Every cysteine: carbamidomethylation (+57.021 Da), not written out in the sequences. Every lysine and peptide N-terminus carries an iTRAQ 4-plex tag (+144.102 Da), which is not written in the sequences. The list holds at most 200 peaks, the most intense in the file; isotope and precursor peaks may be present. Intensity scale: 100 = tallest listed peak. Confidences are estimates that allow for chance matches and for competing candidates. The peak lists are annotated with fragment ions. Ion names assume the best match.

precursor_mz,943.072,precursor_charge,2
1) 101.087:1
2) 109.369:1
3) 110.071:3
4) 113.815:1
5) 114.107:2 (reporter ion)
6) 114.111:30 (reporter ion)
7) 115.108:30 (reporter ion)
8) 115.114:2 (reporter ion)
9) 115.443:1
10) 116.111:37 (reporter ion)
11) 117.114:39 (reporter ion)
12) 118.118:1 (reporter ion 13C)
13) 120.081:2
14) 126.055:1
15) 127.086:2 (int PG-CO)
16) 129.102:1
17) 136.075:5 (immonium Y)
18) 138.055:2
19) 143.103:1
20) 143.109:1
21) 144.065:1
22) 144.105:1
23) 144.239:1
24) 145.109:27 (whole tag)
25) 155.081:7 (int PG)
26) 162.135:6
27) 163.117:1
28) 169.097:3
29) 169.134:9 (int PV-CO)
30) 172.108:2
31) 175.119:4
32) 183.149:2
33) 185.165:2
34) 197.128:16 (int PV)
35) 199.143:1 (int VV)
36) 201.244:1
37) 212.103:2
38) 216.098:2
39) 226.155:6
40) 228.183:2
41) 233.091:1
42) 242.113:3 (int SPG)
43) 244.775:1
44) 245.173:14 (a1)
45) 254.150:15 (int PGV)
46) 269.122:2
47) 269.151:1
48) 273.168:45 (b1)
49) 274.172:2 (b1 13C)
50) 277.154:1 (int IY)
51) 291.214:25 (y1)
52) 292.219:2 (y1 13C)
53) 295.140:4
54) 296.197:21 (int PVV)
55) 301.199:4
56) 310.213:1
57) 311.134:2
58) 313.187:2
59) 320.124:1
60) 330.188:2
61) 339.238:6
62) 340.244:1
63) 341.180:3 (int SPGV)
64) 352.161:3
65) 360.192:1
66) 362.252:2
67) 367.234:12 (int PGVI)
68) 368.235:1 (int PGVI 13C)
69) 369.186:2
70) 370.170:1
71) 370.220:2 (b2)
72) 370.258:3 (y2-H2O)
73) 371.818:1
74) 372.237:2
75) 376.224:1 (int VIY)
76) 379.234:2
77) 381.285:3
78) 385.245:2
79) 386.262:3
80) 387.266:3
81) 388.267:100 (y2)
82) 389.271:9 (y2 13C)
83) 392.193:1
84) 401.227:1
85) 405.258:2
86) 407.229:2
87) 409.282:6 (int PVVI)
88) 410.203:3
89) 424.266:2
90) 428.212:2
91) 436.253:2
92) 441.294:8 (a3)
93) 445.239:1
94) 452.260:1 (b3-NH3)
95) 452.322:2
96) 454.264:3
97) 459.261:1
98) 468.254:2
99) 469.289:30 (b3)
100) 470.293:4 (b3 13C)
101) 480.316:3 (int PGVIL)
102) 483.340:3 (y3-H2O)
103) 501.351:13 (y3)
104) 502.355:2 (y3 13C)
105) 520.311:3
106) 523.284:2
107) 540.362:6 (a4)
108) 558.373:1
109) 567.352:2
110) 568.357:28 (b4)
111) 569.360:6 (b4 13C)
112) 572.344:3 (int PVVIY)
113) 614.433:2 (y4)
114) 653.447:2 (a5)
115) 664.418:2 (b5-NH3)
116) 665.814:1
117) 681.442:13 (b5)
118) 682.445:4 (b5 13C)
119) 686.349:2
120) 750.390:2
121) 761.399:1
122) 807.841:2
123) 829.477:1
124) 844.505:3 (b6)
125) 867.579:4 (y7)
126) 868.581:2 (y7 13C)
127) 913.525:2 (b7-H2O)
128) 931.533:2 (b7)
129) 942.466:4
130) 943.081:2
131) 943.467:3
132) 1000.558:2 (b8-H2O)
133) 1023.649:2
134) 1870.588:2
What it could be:
1) QPVVIYSSPGVILPK, 99%
Formula: C84[13C]6H149N19[15N]2O22
Calculated mass: 1884.1328 Da
Bond coverage: 12 of 14
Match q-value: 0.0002
Source protein: Carnitine O-acetyltransferase (Crat, P47934)
Location: 112-126
Species: Mus musculus
Stretches of unproven order: P9-V11

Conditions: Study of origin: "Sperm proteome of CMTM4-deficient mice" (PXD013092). The sample was obtained from Mus musculus. The proteins underwent trypsin digestion. MS used: Q Exactive.